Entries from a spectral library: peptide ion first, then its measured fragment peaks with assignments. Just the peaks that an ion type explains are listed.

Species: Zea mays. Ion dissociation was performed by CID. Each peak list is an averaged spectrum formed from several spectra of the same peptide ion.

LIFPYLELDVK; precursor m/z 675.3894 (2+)
199.177 10 <a(2)>
227.171 12 <b(2)>
246.177 6 <y(2)>
261.117 3 <internal PY>
361.203 4 <y(3)>
374.201 5 <internal PYL>
374.237 6 <b(3)>
408.184 4 <internal FPY>
471.238 4 <internal LELD>
474.284 9 <y(4)>
488.763 37 <y(8)++>
503.243 9 <internal PYLE>
562.296 44 <y(9)++>
603.325 15 <y(5)>
616.325 8 <internal PYLEL>
716.409 27 <y(6)>
731.350 27 <internal PYLELD>
879.470 32 <y(7)>
976.522 100 <y(8)>
1123.589 38 <y(9)>
ID confidence: firm, 99%

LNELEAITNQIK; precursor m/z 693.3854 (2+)
228.129 15 <b(2)>
244.087 4 <internal NE>
329.173 7 <a(3)>
340.146 10 <b(3)-NH3>
357.171 42 <b(3)>
388.256 5 <y(3)>
442.255 8 <a(4)>
453.226 10 <b(4)-NH3>
470.253 17 <b(4)>
485.259 4 <y(4)-NH3>
502.293 18 <y(4)>
586.309 4 <y(5)-NH3>
599.292 10 <b(5)>
603.338 66 <y(5)>
636.837 5 <y(11)++>
642.335 9 <a(6)>
643.329 2 <a(6) 13C>
653.305 9 <b(6)-NH3>
670.330 16 <b(6)>
684.364 4 <parent-H2O++>
684.866 6 <parent-NH3++>
699.393 8 <y(6)-NH3>
716.421 50 <y(6)>
787.456 100 <y(7)>
884.468 6 <b(8)>
898.484 8 <y(8)-H2O>
899.484 9 <y(8)-NH3>
916.497 95 <y(8)>
1029.581 46 <y(9)>
1141.613 6 <y(10)-NH3>
1158.623 20 <y(10)>
1272.665 8 <y(11)>
ID confidence: firm, 99%

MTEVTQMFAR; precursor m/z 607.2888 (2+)
215.081 5 <b(2)-H2O>
231.093 4 <internal TE>
233.091 4 <b(2)>
344.121 19 <b(3)-H2O>
362.132 14 <b(3)>
393.218 9 <y(3)>
433.209 7 <a(4)>
461.198 6 <b(4)>
524.256 22 <y(4)>
562.247 4 <b(5)>
598.274 7 <parent-H2O++>
635.286 4 <y(5)-NH3>
652.313 32 <y(5)>
690.306 3 <b(6)>
735.346 12 <y(6)-H2O>
753.359 100 <y(6)>
835.402 4 <y(7)-NH3>
852.427 55 <y(7)>
963.458 6 <y(8)-H2O>
981.468 56 <y(8)>
1064.503 3 <y(9)-H2O>
1082.514 24 <y(9)>
ID confidence: firm, 99%

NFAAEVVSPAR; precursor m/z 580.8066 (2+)
234.124 38 <a(2)>
245.098 4 <b(2)-NH3>
262.121 34 <b(2)>
315.152 4 <b(3)-H2O>
316.134 4 <b(3)-NH3>
326.180 4 <y(3)-NH3>
333.161 39 <b(3)>
343.209 5 <y(3)>
430.246 22 <y(4)>
529.313 47 <y(5)>
533.238 6 <b(5)>
628.388 46 <y(6)>
632.317 3 <b(6)>
757.426 57 <y(7)>
828.465 83 <y(8)>
899.502 100 <y(9)>
ID confidence: firm, 99%

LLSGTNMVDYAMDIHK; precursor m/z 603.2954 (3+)
284.166 15 <y(2)>
397.248 14 <y(3)>
512.275 18 <y(4)>
568.300 11 <b(6)-H2O>
586.310 17 <b(6)>
643.315 41 <y(5)>
668.796 9 <y(11)++>
699.339 14 <b(7)-H2O>
700.334 11 <b(7)-H2O 13C>
714.350 59 <y(6)>
717.350 22 <b(7)>
719.323 10 <y(12)++>
747.830 11 <y(13)++>
782.338 14 <y(14)-H2O++>
782.838 19 <y(14)-NH3++>
791.345 46 <y(14)++>
847.886 15 <y(15)++>
877.411 41 <y(7)>
931.444 13 <b(9)>
974.426 8 <y(8)-H2O>
992.437 100 <y(8)>
1091.505 44 <y(9)>
1222.543 11 <y(10)>
ID confidence: firm, 99%